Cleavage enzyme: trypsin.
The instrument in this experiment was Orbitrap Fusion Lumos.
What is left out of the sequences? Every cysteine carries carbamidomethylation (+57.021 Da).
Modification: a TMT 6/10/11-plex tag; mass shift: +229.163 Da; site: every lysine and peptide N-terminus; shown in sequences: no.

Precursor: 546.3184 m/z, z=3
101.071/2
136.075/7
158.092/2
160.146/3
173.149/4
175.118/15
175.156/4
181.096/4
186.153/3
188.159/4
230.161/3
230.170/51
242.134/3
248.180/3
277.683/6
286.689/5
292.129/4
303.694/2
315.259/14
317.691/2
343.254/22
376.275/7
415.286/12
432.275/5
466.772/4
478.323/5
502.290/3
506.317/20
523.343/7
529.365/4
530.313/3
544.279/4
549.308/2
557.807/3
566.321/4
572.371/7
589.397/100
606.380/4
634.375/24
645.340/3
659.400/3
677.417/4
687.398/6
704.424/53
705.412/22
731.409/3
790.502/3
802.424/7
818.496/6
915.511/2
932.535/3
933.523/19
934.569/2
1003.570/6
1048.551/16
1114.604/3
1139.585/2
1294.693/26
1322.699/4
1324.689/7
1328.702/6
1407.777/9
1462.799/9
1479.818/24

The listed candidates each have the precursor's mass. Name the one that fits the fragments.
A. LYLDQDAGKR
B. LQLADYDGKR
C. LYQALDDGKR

Candidate C: LYQALDDGKR. How many b and y ions match? 7 for A, 7 for B and 16 for C.

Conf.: high
Annotated peaks: y3 = 589.397, y4 = 704.424, tag ion = 230.170, y9 = 1294.693, b3 = 634.375, b1 = 343.254, b4 = 705.412, b2 = 506.317, b6 = 933.523, b7 = 1048.551, y1 = 175.118, a1 = 315.259, int GK = 415.286, Y immonium = 136.075, y3-NH3 = 572.371, y5-NH3 = 802.424, b4-H2O = 687.398, b5 = 818.496, y7 = 1003.570, y3-NH3^2 = 286.689, a2 = 478.323, a4 = 677.417, int YQ = 292.129, y8^2 = 566.321, a3 = 606.380, y6^2 = 466.772, y8-NH3^2 = 557.807, int DDGK = 645.340, y6 = 932.535, int DGK = 530.313, y8-NH3 = 1114.604, a5 = 790.502, y7^2 = 502.290, y1-NH3 = 158.092, Q immonium = 101.071, b6-H2O = 915.511